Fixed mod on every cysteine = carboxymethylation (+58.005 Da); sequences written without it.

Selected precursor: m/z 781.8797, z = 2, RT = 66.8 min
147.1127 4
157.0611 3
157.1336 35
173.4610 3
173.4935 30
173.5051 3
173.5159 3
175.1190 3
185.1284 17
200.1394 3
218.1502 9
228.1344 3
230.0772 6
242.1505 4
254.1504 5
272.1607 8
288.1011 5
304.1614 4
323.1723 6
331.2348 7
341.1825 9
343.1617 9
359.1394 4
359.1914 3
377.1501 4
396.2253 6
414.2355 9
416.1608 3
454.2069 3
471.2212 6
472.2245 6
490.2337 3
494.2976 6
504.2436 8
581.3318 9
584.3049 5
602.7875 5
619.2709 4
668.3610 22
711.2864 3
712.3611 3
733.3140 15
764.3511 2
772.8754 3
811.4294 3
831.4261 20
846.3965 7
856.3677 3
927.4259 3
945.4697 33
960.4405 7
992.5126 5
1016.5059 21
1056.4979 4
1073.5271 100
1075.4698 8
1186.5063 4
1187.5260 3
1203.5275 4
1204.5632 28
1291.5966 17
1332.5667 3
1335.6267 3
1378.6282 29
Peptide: ALSSMGANYSSYLAK
Certainty: very high, 99%
PTMs: none | Chemical formula: C68H107N17O23S | Monoisotopic mass: 1561.7446 Da | Precursor mass error: +0.1 ppm | Explained intensity: 66% | Organism: Sus scrofa
Labelled peaks: y(1) +K = 147.1127, y(2) +A = 218.1502, y(3) +L = 331.2348, y(4) +Y = 494.2976, y(5) +S = 581.3318, y(6) +S = 668.3610, y(7) +Y = 831.4261, y(8) +N = 945.4697, y(9) +A = 1016.5059, y(10) +G = 1073.5271, y(11) +M = 1204.5632, y(11)(2+) = 602.7875, y(12) +S = 1291.5966, y(13) +S = 1378.6282, b(2) +AL = 185.1284, b(3) +S = 272.1607, b(4) +S = 359.1914, b(5) +M = 490.2337, y(2)-18 = 200.1394, y(10)-17 = 1056.4979, b(3)-18 = 254.1504, b(4)-18 = 341.1825, b(5)-18 = 472.2245, a(2) = 157.1336, precursor-18(2+) = 772.8754

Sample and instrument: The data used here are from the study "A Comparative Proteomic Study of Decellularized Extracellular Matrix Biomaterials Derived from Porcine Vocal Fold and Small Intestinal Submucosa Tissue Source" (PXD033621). Sample organism: Sus scrofa. The proteins had been digested by trypsin. The instrument in this experiment was Orbitrap Fusion.